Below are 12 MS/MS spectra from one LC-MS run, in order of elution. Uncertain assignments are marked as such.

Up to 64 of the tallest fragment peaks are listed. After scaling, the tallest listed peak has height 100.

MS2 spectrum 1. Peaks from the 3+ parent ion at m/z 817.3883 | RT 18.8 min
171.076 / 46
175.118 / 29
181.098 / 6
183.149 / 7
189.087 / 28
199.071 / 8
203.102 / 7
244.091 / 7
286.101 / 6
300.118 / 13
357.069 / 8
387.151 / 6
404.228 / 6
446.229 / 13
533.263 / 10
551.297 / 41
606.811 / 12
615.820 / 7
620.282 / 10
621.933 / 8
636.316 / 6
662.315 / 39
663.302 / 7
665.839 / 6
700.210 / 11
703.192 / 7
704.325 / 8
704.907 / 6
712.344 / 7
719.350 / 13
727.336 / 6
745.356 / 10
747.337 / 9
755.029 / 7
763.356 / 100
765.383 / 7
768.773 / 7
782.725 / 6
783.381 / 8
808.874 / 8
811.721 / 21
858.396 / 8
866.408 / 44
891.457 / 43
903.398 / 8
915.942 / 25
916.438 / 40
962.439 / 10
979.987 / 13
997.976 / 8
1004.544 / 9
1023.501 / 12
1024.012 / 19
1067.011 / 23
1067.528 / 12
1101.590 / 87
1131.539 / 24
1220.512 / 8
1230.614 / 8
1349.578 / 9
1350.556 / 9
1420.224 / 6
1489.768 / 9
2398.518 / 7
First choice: STESSKVNEEEEPLKTEEQTR
Estimated probability: 0.75
Precursor neutral mass: 2449.143 Da
Identified fragments: y1 at 175.12, y3 at 404.23, y4 at 533.26, y5 at 662.32, y6 at 763.36, y7 at 891.46, y7++ at 446.23, y8 at 1004.54, y9 at 1101.59, y9++ at 551.30, y10 at 1230.61, y10++ at 615.82, y14++ at 866.41, y15++ at 915.94, y16++ at 979.99, y17++ at 1023.50, y18++ at 1067.01, y19++ at 1131.54, b2 at 189.09, b6 at 620.28, b7 at 719.35, b9 at 962.44, b11 at 1220.51, b12 at 1349.58, y6-H2O at 745.36, y10-H2O++ at 606.81, b2-H2O at 171.08, b3-H2O at 300.12, b4-H2O at 387.15, parent-NH3+++ at 811.72, int NE at 244.09, y15++ isotope at 916.44

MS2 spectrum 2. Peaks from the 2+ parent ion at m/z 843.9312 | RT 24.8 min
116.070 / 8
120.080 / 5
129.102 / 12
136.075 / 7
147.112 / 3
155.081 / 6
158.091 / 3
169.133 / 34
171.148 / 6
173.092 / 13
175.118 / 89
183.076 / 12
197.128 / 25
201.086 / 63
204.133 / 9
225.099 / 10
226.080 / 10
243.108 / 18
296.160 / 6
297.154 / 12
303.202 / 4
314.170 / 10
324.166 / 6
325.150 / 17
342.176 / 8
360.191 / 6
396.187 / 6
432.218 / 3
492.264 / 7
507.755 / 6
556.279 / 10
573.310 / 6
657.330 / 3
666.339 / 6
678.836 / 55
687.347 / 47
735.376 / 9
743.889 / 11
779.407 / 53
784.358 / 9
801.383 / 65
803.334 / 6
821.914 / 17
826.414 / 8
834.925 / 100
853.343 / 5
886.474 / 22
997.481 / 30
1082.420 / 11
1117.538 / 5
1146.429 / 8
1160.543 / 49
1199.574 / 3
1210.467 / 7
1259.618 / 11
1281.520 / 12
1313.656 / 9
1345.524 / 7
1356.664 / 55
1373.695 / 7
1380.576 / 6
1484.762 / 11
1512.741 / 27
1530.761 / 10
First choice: EALPVYGRPGTNQER
Estimated probability: 0.99
Intensity explained: 77%; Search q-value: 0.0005; From protein: Nucleoside diphosphate kinase (PTTT1_LOCUS5906, A0A8J9X075); Protein's organism: Phaeodactylum tricornutum; Precursor neutral mass: 1685.848 Da; Order not fixed by the main ion series: P4-Y6, G7-R8, G10-N12, Q13-E14
Identified fragments: y1 at 175.12, y3 at 432.22, y7 at 801.38, y9++ at 507.76, y12 at 1373.70, y12++ at 687.35, y13++ at 743.89, y14++ at 779.41, b2 at 201.09, b3 at 314.17, b8 at 886.47, b9++ at 492.26, b14 at 1512.74, y1-NH3 at 158.09, y7-NH3 at 784.36, y9-NH3 at 997.48, y10-NH3 at 1160.54, y11-NH3 at 1259.62, y12-NH3 at 1356.66, y12-NH3++ at 678.84, y13-NH3++ at 735.38, b2-H2O at 183.08, b3-H2O at 296.16, a2 at 173.09, parent-H2O++ at 834.93, int PG at 155.08, int PV-CO at 169.13, int PV at 197.13, int NQ at 243.11, int PVY at 360.19, int PVYGR at 573.31, Y immonium at 136.08

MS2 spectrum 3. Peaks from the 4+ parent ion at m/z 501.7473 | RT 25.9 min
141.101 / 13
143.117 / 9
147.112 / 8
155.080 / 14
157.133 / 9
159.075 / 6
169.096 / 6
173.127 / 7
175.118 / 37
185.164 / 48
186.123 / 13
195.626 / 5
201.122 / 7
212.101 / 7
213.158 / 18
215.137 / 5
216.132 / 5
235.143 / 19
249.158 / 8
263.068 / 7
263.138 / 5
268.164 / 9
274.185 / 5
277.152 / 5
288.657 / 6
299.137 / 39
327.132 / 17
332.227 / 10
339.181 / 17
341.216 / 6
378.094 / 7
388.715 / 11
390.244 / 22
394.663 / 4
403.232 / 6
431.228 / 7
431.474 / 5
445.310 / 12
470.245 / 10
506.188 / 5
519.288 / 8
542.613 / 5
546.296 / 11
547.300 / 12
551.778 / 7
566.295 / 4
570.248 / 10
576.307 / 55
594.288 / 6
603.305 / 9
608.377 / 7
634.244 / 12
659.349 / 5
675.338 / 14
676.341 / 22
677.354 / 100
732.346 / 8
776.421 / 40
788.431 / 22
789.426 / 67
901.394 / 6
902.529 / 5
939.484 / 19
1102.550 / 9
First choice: M[+15.9949]DDKQPGIYYVTGESKR with an M+1 precursor
Estimated probability: 0.99
Intensity explained: 60%; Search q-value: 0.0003; From protein: Heat shock protein 90 (Q5DK78); Protein's organism: Phaeodactylum tricornutum; Precursor neutral mass: 2002.960 Da (M+1 peak); Order not fixed by the main ion series: M1-D2, P6-G7, S15-K16
Identified fragments: y1 at 175.12, y3 at 390.24, y3++ at 195.63, y4 at 519.29, y5 at 576.31, y5++ at 288.66, y6 at 677.35, y6++ at 339.18, y7 at 776.42, y7++ at 388.72, y8 at 939.48, y8++ at 470.25, y9 at 1102.55, y9++ at 551.78, b2 at 263.07, b3 at 378.09, b4 at 506.19, b5 at 634.24, b7++ at 394.66, y6-H2O at 659.35, b5-CH4SO at 570.25, int PG at 155.08, int TG at 159.08, int VT-CO at 173.13, int VT at 201.12, int SK at 216.13, int YV-CO at 235.14, int IY-CO at 249.16, int YV at 263.14, int PGI at 268.16, int IY at 277.15, int YY-CO at 299.14, int YY at 327.13, int PGIY at 431.23, int PGIYY at 594.29

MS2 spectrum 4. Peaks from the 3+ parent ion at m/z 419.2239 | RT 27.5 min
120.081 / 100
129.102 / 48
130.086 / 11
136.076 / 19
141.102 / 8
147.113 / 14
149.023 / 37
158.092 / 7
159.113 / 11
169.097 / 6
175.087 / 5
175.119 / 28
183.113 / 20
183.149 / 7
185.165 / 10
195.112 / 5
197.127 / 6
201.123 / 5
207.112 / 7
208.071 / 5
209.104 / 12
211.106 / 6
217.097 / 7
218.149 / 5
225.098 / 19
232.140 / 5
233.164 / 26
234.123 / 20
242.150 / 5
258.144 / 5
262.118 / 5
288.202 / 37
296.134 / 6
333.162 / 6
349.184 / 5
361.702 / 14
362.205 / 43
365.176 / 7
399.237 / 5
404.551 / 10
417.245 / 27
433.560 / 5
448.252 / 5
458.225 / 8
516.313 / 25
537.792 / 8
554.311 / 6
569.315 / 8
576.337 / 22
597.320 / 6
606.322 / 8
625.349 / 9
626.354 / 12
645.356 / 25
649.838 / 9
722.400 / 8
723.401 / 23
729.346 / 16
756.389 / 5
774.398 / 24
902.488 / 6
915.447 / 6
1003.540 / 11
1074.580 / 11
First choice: GAIVSVC[+57.0215]SHLGR
Estimated probability: 0.85
Intensity explained: 10%; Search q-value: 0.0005; From protein: Phosphoglycerate kinase (PGK1, Q9M7P7); Protein's organism: Phaeodactylum tricornutum; Precursor neutral mass: 1254.650 Da; Order not fixed by the main ion series: G1-I3, S5-V6, S8-L10
Identified fragments: y1 at 175.12, y2 at 232.14, y5 at 569.32, y6 at 729.35, y6++ at 365.18, y8 at 915.45, y8++ at 458.23, b3 at 242.15, y1-NH3 at 158.09

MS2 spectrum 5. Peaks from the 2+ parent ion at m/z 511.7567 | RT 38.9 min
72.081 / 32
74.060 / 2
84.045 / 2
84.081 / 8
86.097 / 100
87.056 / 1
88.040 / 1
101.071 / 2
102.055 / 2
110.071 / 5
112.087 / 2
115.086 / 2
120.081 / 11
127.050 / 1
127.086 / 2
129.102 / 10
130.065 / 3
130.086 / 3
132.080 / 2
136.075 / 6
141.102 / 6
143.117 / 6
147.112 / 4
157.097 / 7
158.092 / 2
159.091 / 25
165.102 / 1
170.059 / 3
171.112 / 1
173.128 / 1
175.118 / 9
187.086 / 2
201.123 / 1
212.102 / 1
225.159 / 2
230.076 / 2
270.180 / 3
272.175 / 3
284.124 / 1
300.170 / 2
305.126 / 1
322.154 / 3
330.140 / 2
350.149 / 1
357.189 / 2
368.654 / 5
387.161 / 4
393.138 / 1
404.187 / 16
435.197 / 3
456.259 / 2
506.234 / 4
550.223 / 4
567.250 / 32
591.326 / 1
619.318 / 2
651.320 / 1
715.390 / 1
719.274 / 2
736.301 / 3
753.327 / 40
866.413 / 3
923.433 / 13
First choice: VGIWYGD[+57.0215]R
Estimated probability: 0.75
Precursor neutral mass: 1021.499 Da
Identified fragments: y1 at 175.12, y3 at 404.19, y4 at 567.25, y5 at 753.33, y6 at 866.41, y7 at 923.43, b2 at 157.10, b3 at 270.18, b4 at 456.26, b5 at 619.32, y1-NH3 at 158.09, y2-NH3 at 330.14, y3-NH3 at 387.16, y4-NH3 at 550.22, y5-NH3 at 736.30, y5-NH3++ at 368.65, a2 at 129.10, a5 at 591.33, int GI-CO at 143.12, int GI at 171.11, int GD[+57.0215] at 230.08, int IW-CO at 272.18, int IW at 300.17, int WY-CO at 322.15, int WY at 350.15, int GIW at 357.19, int YGD[+57.0215] at 393.14, V immonium at 72.08, L/I immonium at 86.10, R-NH3 immonium at 112.09, Y immonium at 136.08, W immonium at 159.09

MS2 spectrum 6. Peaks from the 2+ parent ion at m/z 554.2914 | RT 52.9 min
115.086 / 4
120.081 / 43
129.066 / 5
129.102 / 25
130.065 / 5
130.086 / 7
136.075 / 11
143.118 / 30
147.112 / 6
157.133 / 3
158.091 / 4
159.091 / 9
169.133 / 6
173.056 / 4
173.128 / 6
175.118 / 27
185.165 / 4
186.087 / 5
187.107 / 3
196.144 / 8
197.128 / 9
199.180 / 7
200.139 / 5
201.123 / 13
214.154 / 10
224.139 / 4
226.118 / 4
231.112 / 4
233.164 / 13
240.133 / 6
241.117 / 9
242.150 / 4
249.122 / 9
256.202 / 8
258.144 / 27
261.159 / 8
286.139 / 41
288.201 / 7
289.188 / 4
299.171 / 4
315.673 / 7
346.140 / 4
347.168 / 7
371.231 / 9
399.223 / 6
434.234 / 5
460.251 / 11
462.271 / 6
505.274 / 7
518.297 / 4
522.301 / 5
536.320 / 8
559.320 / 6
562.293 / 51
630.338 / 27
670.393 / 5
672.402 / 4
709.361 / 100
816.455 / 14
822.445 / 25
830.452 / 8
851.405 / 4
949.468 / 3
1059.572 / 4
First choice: N[+0.9840]GLIFGASTAR
Estimated probability: 0.98
Intensity explained: 50%; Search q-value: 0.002; From protein: MHD domain-containing protein (AP4mu, B7FX50); Protein's organism: Phaeodactylum tricornutum; Precursor neutral mass: 1106.568 Da; Order not fixed by the main ion series: N1-G2, S8-A10
Identified fragments: y1 at 175.12, y4 at 434.23, y5 at 505.27, y6 at 562.29, y7 at 709.36, y8 at 822.45, b2 at 173.06, b3 at 286.14, b4 at 399.22, y1-NH3 at 158.09, a3 at 258.14, a4 at 371.23, int GA at 129.07, int IF-CO at 233.16, int IF at 261.16, F immonium at 120.08

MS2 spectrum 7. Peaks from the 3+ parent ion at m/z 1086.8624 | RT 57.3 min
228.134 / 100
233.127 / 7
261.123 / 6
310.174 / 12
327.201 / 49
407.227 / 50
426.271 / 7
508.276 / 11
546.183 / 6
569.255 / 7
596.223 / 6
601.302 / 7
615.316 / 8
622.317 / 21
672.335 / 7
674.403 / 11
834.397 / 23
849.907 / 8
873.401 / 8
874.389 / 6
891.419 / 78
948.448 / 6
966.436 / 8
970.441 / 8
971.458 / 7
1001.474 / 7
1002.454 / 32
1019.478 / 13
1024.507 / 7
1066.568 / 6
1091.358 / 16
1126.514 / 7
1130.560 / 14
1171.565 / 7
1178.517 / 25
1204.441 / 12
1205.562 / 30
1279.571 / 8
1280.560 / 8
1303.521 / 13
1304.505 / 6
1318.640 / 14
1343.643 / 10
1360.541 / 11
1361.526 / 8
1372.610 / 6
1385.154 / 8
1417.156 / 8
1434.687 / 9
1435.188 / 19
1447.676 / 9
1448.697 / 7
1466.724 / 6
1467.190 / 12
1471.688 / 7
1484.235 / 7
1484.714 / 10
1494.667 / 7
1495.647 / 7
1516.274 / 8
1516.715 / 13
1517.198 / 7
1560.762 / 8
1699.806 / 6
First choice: VQVVM[+15.9949]NTEGRPLD[+57.0215]ADIELWQGPDNTPYK
Estimated probability: 0.40
Close rivals: VQVVM[+15.9949]NTEGRPLDAD[+57.0215]IELWQGPDNTPYK, probability 0.30
Precursor neutral mass: 3257.565 Da
Identified fragments, taking the likeliest candidate: y2 at 310.17, y3 at 407.23, y4 at 508.28, y5 at 622.32, y7 at 834.40, y8 at 891.42, y9 at 1019.48, y10 at 1205.56, y11 at 1318.64, y12 at 1447.68, y13 at 1560.76, y20++ at 1171.57, y23++ at 1343.64, y24++ at 1417.16, b2 at 228.13, b3 at 327.20, b4 at 426.27, b10 at 1130.56, b15++ at 849.91, y8-H2O at 873.40, y8-NH3 at 874.39, y9-H2O at 1001.47, y9-NH3 at 1002.45, y24-CH4SO++ at 1385.15, b10-CH4SO at 1066.57, int PY-CO at 233.13, int PY at 261.12, int PLD[+57.0215]AD at 569.26

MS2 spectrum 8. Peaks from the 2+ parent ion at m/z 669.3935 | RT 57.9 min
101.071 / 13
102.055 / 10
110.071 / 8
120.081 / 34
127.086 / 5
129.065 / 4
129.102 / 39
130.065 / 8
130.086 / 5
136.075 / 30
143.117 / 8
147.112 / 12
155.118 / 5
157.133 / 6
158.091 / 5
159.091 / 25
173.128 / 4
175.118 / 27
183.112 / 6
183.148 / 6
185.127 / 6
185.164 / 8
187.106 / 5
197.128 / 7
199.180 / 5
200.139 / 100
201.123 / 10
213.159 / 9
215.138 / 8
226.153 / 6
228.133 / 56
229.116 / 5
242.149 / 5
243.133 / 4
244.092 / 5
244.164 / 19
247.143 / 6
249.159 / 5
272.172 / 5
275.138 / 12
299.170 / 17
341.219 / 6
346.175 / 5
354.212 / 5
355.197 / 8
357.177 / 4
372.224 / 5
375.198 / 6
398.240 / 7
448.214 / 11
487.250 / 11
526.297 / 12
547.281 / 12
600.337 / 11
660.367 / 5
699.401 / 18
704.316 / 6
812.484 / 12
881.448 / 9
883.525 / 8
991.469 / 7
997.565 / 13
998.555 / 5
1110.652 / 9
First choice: [+57.0215]-GLLNAIVIDQPK
Estimated probability: 0.70
Precursor neutral mass: 1336.772 Da
Identified fragments: y1 at 147.11, y2 at 244.16, y3 at 372.22, y4 at 487.25, y5 at 600.34, y6 at 699.40, y7 at 812.48, y8 at 883.53, y9 at 997.57, y10 at 1110.65, b2 at 228.13, b3 at 341.22, b5 at 526.30, y1-H2O at 129.10, y1-NH3 at 130.09, y2-H2O at 226.15, y3-H2O at 354.21, y3-NH3 at 355.20, a2 at 200.14, int AI-CO at 157.13, int AI at 185.13, int IV-CO at 185.16, int ID-CO at 201.12, int IV at 213.16, int ID at 229.12, int DQ at 244.09, int LNA at 299.17, int IDQ at 357.18, int NAIV at 398.24, Q immonium at 101.07

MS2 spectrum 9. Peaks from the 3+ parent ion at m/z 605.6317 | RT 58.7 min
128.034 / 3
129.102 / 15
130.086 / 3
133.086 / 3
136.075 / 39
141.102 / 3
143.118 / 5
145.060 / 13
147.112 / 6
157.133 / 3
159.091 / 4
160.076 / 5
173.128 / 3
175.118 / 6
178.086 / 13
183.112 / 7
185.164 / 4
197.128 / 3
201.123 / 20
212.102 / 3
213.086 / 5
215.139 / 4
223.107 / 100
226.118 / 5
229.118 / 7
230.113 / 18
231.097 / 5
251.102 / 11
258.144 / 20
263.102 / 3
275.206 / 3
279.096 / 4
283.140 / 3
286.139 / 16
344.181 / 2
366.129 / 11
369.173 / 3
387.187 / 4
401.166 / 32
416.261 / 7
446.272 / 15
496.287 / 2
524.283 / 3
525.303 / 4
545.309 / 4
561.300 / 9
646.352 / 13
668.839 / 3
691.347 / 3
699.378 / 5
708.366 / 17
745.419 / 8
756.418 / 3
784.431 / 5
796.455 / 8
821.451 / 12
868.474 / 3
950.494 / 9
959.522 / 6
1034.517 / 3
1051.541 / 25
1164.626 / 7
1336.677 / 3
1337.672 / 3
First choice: SYDLD[+57.0215]ITEIFDGNKK
Estimated probability: 0.90
Intensity explained: 71%; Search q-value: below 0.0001; Precursor neutral mass: 1813.873 Da; Order not fixed by the main ion series: S1-Y2, G12-N13
Identified fragments: y1 at 147.11, y2 at 275.21, y4 at 446.27, y5 at 561.30, y6 at 708.37, y7 at 821.45, y8 at 950.49, y9 at 1051.54, y10 at 1164.63, y11 at 1336.68, y11++ at 668.84, b2 at 251.10, b3 at 366.13, y1-H2O at 129.10, y1-NH3 at 130.09, y6-NH3 at 691.35, y9-NH3 at 1034.52, a2 at 223.11, int IT-H2O at 197.13, int DL-CO at 201.12, int TE-H2O at 213.09, int IT at 215.14, int DL at 229.12, int TE at 231.10, int LD[+57.0215]-CO at 258.14, int FD at 263.10, int YD at 279.10, int LD[+57.0215] at 286.14, int ITE at 344.18, int D[+57.0215]IT at 387.19, int DLD[+57.0215] at 401.17, Y immonium at 136.08, y11 isotope at 1337.67

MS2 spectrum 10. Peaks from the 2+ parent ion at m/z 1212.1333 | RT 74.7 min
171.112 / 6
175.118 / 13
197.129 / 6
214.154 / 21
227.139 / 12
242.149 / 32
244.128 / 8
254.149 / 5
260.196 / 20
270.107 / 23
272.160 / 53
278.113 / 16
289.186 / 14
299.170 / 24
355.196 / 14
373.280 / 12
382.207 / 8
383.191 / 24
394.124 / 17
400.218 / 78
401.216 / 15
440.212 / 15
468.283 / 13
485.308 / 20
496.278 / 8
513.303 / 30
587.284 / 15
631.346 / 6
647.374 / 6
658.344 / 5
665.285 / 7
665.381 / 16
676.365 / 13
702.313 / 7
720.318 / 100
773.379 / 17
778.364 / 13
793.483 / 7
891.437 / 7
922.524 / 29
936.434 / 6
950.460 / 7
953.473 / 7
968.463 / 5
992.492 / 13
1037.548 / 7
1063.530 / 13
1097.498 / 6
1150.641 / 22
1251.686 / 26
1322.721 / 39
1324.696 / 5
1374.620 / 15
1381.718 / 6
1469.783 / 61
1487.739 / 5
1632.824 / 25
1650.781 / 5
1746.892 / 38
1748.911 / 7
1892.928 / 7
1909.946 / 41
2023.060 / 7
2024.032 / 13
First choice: TGIQIYNYFATLDEKYEILK with an M+1 precursor
Estimated probability: 0.99
Intensity explained: 62%; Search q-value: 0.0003; From protein: Uncharacterized protein (PTTT1_LOCUS1265, A0A8J9X013); Protein's organism: Phaeodactylum tricornutum; Precursor neutral mass: 2422.252 Da (M+1 peak); Order not fixed by the main ion series: T1-I3, N7-Y8, Y16-E17, L19-K20
Identified fragments: y2 at 260.20, y3 at 373.28, y5 at 665.38, y6 at 793.48, y7 at 922.52, y8 at 1037.55, y9 at 1150.64, y10 at 1251.69, y11 at 1322.72, y12 at 1469.78, y14 at 1746.89, y15 at 1909.95, y16 at 2023.06, b3 at 272.16, b4 at 400.22, b5 at 513.30, b6 at 676.37, b8 at 953.47, y5-H2O at 647.37, y15-NH3 at 1892.93, b3-H2O at 254.15, b4-H2O at 382.21, b4-NH3 at 383.19, b5-NH3 at 496.28, b7-NH3 at 773.38, b8-NH3 at 936.43, a5 at 485.31, int GI at 171.11, int IQ-CO at 214.15, int IQ at 242.15, int YN at 278.11, int GIQ at 299.17

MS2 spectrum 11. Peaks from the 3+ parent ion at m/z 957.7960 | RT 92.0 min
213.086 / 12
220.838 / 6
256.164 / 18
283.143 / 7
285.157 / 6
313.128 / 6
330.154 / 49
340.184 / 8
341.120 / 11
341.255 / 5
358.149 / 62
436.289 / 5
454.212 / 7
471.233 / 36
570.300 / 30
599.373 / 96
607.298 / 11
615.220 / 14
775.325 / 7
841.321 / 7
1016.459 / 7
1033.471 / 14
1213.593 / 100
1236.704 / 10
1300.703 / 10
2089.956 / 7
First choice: [+57.0215]-NWLVFDNSYFTTIPDESADPELLK
Estimated probability: 0.35
Precursor neutral mass: 2870.366 Da
Identified fragments: y5 at 599.37, y11 at 1213.59, y11++ at 607.30, b2 at 358.15, b3 at 471.23, b4 at 570.30, b8 at 1033.47, b2-NH3 at 341.12, a2 at 330.15, int PD at 213.09, int PEL at 340.18, int PDESAD at 615.22

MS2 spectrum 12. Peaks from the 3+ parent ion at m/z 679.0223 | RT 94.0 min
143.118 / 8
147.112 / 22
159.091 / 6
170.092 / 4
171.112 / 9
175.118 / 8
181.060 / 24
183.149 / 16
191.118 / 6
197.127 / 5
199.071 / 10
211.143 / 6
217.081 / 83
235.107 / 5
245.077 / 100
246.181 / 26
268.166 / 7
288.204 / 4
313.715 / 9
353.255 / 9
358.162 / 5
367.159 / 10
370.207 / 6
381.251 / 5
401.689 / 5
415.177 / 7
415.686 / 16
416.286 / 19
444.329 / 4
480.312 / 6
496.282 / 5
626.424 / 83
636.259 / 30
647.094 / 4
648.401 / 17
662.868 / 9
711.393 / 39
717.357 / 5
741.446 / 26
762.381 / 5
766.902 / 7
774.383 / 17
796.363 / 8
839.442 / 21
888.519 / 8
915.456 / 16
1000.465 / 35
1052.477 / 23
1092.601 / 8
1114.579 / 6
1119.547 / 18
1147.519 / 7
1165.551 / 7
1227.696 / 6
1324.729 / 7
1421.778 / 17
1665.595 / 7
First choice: no confident match
Precursor neutral mass: 2034.045 Da

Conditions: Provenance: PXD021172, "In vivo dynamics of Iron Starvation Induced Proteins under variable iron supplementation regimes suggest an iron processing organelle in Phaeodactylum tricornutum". Organism: Phaeodactylum tricornutum. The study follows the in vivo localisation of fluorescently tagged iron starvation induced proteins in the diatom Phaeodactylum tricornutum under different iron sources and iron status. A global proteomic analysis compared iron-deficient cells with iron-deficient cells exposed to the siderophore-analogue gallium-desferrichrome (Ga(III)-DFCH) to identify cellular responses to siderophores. Proteolysis was carried out with trypsin. Acquisition instrument: Q Exactive Plus.